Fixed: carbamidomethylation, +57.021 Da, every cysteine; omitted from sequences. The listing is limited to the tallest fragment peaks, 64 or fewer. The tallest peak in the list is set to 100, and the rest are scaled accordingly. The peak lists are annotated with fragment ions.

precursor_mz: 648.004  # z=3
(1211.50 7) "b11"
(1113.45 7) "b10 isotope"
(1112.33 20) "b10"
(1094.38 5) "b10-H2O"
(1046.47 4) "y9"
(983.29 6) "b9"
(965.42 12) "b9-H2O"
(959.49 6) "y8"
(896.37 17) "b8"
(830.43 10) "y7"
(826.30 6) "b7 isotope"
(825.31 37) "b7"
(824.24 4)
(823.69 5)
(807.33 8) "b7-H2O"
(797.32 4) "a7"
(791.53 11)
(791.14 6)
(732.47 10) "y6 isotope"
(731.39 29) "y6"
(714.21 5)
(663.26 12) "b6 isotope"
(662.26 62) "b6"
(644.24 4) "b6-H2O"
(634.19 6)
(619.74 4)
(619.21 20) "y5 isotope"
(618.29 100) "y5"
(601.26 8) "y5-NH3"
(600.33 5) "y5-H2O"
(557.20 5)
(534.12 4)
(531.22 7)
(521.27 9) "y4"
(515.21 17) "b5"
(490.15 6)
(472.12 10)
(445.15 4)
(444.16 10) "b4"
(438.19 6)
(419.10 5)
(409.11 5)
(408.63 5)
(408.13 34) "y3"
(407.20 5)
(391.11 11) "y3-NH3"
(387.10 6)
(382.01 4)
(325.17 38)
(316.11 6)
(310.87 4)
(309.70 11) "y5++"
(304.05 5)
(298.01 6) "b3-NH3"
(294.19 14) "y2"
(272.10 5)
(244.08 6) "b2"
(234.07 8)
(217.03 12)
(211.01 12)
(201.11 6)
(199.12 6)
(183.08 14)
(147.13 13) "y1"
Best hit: KDAEAFYASEVLPINFK [0.99]
Calculated mass: 1940.9884 Da
Bonds covered: 14 of 16
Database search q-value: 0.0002
Residues whose order the peaks leave open: K1-D2, A3-E4

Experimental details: The digest was prepared with trypsin. MS/MS fragmentation: HCD. Fragments were measured at unit resolution, so match them within 0.5 m/z.